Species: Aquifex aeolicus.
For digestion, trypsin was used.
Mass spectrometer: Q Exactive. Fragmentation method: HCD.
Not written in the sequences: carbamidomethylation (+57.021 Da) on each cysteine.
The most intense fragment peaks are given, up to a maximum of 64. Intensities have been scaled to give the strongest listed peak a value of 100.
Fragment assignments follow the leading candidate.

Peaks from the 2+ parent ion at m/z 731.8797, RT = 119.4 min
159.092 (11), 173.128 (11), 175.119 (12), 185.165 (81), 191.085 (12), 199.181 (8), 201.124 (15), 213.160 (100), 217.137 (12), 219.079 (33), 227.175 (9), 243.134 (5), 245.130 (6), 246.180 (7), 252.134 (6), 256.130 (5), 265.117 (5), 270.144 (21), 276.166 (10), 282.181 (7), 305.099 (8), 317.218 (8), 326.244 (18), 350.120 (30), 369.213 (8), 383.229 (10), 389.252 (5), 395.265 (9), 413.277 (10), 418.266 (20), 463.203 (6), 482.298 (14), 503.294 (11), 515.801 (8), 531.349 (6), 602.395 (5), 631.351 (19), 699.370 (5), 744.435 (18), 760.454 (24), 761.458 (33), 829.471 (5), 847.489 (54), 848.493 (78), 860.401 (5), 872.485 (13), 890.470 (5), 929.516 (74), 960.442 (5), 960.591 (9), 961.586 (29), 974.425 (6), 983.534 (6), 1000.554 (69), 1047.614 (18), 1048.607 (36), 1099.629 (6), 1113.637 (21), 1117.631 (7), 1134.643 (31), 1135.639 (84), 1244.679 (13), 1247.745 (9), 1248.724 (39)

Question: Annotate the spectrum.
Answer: y1 175.119 | y2 276.166 | y3 389.252 | y4 503.294 | y5 631.351 | y6 744.435 | y8 929.516 | y9 1000.554 | y10 1113.637 | y11 1244.679 | b2 219.079 | b3 350.120 | b4 463.203 | y9-NH3 983.534 | a2 191.085

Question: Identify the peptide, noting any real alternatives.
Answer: SMMLAGQLQNLTR
Match probability: 0.99
Other candidates: none
Likely also present: VLLSSISGTAITAVK, charge 2, m/z 730.44; its peaks: b2 213.160 | y2 246.180 | y3 317.218 | b3 326.244 | b4 413.277 | y4 418.266 | y5 531.349 | y8 760.454 | y9 847.489 | y12 1134.643